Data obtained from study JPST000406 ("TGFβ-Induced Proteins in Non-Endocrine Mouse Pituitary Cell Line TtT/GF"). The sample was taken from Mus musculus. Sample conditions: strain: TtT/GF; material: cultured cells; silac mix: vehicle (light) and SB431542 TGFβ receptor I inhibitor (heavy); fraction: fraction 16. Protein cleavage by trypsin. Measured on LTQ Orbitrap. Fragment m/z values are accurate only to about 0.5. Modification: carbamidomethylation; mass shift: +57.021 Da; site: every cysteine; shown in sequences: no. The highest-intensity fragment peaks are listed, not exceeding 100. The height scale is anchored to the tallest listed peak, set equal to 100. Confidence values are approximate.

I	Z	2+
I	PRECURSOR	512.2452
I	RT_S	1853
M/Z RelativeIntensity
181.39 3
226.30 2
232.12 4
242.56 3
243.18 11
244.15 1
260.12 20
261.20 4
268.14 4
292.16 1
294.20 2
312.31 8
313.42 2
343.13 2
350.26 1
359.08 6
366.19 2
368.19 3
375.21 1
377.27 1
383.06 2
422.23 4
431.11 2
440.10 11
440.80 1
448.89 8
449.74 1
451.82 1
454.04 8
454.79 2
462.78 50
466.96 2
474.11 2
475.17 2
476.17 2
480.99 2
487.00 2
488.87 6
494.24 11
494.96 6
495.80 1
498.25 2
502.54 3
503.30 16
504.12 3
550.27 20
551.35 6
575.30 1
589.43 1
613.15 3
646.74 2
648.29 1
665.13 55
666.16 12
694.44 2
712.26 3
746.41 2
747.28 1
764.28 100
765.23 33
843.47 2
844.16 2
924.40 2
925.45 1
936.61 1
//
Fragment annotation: 312.31 = y2 +MR(+6), 448.89 = y3 +H, 550.27 = y4 +T, 665.13 = y5 +D, 764.28 = y6 +V, 924.40 = y7 +C, 462.78 = y7++, 260.12 = b2 +VC, 359.08 = b3 +V, 712.26 = b6 +DTH, 746.41 = y6-H2O, 232.12 = a2, 454.04 = y7-H2O++ or y7-NH3++, 503.30 = precursor-H2O++, 449.74 = y3 M+1, 551.35 = y4 M+1, 666.16 = y5 M+1, 765.23 = y6 M+1, 925.45 = y7 M+1
Proposed peptides:
  VCVDTHMR(+6) | confident, 99%
Formula: C34[13C]6H68N14O13S2
Mass error: +2.5 ppm
Residues whose order the peaks leave open: M7-R8